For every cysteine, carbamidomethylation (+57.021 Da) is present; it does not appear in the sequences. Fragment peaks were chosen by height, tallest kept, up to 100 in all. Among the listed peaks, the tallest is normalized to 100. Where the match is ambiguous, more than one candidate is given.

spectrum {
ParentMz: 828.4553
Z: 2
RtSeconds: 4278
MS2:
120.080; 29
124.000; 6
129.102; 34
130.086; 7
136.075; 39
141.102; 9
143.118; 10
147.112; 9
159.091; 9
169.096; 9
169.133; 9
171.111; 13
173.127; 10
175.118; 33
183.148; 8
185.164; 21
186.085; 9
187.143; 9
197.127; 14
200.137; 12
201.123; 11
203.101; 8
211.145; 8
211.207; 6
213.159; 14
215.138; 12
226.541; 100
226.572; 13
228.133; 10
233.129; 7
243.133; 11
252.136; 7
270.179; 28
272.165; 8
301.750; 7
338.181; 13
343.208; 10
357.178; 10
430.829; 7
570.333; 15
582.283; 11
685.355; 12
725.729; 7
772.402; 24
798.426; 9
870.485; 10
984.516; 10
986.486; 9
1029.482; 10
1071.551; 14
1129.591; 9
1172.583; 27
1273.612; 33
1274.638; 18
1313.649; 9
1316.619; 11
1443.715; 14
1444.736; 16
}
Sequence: VLGLTTSDALDGAVAPR 0.99
Theoretical neutral mass: 1654.8890 Da
Share of listed intensity explained: 30%
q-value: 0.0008
Precursor neutral mass: 1654.896 Da
Peak identities: y1 (175.12); a2 (185.16); b2 (213.16); int GAV (228.13); b3 (270.18); y2 (272.17); y3 (343.21); int ALDG (357.18); y6 (570.33); y7 (685.36); y10 (984.52); y11 (1071.55); y12 (1172.58); y13 (1273.61); y15 (1443.72)

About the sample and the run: Experimental condition: material: tomb wall material. The protein sample was treated with trypsin for digestion. The instrument in this experiment was Orbitrap Exploris 480.